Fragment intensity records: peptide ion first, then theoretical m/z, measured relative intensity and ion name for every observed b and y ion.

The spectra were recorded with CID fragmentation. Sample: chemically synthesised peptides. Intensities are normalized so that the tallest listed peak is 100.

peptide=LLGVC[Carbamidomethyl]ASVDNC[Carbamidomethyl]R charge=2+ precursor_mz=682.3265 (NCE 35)
227.175 7 b2
284.197 11 b3
335.150 4 y2
383.265 11 b4
449.193 19 y3
491.197 13 y8 2+
540.732 8 y9 2+
543.296 9 b5
564.219 40 y4
569.242 30 y10 2+
614.333 15 b6
625.784 14 y11 2+
663.288 22 y5
701.365 4 b7
750.320 53 y6
800.433 10 b8
821.357 40 y7
915.460 13 b9
981.388 100 y8
1029.503 2 b10
1080.456 6 y9
1137.478 36 y10

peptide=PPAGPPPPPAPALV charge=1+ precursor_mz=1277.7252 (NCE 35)
399.260 5 y4
420.224 4 b5
517.277 7 b6
567.350 8 y6
614.330 13 b7
664.403 53 y7
711.382 5 b8
761.456 100 y8
808.435 2 b9
858.508 99 y9
879.472 51 b10
955.561 95 y10
976.525 2 b11
1012.583 24 y11
1047.562 16 b12
1083.620 6 y12
1160.646 46 b13
1180.672 20 y13

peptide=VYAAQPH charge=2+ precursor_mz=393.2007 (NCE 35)
253.130 4 y2
263.139 51 b2
334.176 12 b3
343.666 3 y6 2+
381.188 4 y3
405.213 3 b4
452.225 14 y4
523.262 100 y5
533.272 4 b5
686.326 6 y6